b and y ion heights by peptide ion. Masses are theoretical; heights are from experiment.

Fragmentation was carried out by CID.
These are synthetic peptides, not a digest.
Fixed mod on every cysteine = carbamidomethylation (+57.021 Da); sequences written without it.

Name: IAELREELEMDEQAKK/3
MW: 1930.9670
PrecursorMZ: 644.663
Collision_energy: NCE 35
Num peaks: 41
185.128 2 b_2
275.208 3 y_2
302.177 5 y_5 2+
314.171 3 b_3
346.245 3 y_3
356.703 2 b_6 2+
359.690 2 y_6 2+
421.224 6 b_7 2+
425.210 18 y_7 2+
427.255 2 b_4
474.303 4 y_4
477.766 6 b_8 2+
489.732 5 y_8 2+
542.288 11 b_9 2+
546.274 14 y_9 2+
583.356 10 b_5
603.346 19 y_5
607.808 6 b_10 2+
610.795 5 y_10 2+
665.321 4 b_11 2+
675.316 2 y_11 2+
712.399 4 b_6
718.373 25 y_6
729.843 4 b_12 2+
753.367 9 y_12 2+
793.872 4 b_13 2+
809.909 40 y_13 2+
829.391 8 b_14 2+
841.441 24 b_7
849.413 28 y_7
874.430 100 y_14 2+
893.438 5 b_15 2+
909.949 91 y_15 2+
954.525 16 b_8
978.456 14 y_8
1083.568 20 b_9
1091.540 2 y_9
1214.609 3 b_10
1329.635 4 b_11
1458.678 1 b_12
1657.774 2 b_14

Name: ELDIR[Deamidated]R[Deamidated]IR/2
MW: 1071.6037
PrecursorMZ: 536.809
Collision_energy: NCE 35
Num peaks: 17
175.119 36 y_1
243.134 11 b_2
288.203 72 y_2
301.690 2 y_4 2+
314.669 3 b_5 2+
358.161 24 b_3
415.746 26 y_6 2+
445.288 88 y_3
449.753 2 b_7 2+
471.245 14 b_4
472.288 6 y_7 2+
602.373 100 y_4
628.330 7 b_5
715.457 11 y_5
785.415 5 b_6
830.484 37 y_6
898.499 12 b_7

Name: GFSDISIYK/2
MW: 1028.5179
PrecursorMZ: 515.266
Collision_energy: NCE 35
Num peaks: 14
205.097 23 b_2
292.129 11 b_3
310.176 12 y_2
407.156 7 b_4
413.221 4 y_7 2+
423.260 5 y_3
486.755 10 y_8 2+
510.292 17 y_4
607.272 3 b_6
623.376 9 y_5
720.356 4 b_7
738.403 11 y_6
825.435 100 y_7
883.420 5 b_8

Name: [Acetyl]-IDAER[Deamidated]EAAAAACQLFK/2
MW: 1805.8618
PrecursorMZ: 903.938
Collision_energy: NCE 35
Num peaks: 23
294.181 18 y_2
342.166 3 b_3
407.265 4 y_3
471.209 8 b_4
668.838 3 y_12 2+
695.354 47 y_5
733.359 3 y_13 2+
757.336 24 b_6
766.392 100 y_6
828.373 58 b_7
830.885 23 b_15 2+
837.429 58 y_7
970.448 71 b_9
979.503 55 y_9
1041.485 63 b_10
1050.540 13 y_10
1112.522 50 b_11
1179.583 15 y_11
1336.668 9 y_12
1400.611 4 b_13
1465.710 5 y_13
1513.695 7 b_14
1660.764 17 b_15